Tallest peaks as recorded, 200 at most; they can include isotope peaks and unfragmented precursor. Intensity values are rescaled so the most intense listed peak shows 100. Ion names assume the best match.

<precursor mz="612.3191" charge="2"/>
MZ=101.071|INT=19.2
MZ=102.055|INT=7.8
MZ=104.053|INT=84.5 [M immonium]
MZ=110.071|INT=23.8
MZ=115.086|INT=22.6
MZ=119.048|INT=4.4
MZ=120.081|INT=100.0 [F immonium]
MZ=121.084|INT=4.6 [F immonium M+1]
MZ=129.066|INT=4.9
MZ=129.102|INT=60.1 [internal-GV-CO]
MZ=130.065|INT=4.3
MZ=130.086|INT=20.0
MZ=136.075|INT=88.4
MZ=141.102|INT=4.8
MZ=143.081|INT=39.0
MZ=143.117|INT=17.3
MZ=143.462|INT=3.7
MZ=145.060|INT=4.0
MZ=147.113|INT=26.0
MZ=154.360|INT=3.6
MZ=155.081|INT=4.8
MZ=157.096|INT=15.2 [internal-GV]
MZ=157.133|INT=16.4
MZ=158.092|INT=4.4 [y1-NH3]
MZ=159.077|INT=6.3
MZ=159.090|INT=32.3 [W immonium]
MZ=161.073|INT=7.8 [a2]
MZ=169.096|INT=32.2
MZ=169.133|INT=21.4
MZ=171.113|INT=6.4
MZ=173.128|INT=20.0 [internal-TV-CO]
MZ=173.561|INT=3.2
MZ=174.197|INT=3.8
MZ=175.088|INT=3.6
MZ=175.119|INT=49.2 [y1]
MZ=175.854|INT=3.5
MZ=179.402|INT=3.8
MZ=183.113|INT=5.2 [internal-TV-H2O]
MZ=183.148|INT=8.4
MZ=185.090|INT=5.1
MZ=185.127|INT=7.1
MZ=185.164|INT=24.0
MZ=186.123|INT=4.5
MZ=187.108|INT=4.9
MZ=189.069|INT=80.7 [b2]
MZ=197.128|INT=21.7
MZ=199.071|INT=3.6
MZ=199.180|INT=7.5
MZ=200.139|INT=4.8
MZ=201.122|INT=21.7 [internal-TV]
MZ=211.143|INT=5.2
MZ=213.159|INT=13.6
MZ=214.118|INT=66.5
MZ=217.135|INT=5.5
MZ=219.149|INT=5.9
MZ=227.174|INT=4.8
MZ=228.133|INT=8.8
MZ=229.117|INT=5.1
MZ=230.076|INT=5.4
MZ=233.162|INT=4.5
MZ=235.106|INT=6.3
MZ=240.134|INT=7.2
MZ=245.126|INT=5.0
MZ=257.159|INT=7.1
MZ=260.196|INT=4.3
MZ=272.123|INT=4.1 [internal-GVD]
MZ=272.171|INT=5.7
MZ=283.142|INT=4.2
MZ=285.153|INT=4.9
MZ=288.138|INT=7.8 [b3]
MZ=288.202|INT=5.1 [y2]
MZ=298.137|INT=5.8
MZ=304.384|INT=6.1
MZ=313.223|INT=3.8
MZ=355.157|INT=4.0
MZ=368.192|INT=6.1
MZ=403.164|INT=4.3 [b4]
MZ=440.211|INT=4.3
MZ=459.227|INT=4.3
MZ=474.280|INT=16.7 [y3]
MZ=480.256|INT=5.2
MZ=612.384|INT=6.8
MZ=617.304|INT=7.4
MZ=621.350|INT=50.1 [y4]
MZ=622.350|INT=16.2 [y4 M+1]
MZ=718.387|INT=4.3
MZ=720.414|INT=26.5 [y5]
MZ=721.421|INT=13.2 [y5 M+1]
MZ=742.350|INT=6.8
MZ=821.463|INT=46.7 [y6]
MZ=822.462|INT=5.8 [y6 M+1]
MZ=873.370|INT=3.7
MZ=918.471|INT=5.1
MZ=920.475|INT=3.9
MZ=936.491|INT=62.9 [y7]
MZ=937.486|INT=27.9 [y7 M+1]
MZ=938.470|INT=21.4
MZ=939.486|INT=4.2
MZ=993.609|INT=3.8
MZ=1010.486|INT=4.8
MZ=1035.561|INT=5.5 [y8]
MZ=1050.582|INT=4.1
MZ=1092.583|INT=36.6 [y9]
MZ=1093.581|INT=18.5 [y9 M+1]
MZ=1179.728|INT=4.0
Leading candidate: MGVDTVFWLR - 90%
Calculated monoisotopic mass: 1222.6169 Da; Precursor mass error: +5.5 ppm; Explained intensity: 52%; Backbone bonds with an ion: 9 of 9; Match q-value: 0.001; Residues whose order the peaks leave open: none

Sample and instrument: Sample source (organism): Prorocentrum donghaiense. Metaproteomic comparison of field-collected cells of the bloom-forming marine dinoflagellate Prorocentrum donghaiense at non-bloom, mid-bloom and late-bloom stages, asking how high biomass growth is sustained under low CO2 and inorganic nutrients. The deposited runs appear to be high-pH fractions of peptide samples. The sample: material: cells (field phytoplankton); setting: coastal sea, dinoflagellate bloom area; extract: tryptic peptides, high-pH reversed-phase fraction. Enzymatic digestion was performed using trypsin. Mass spectrometer Q Exactive HF, fragmentation HCD.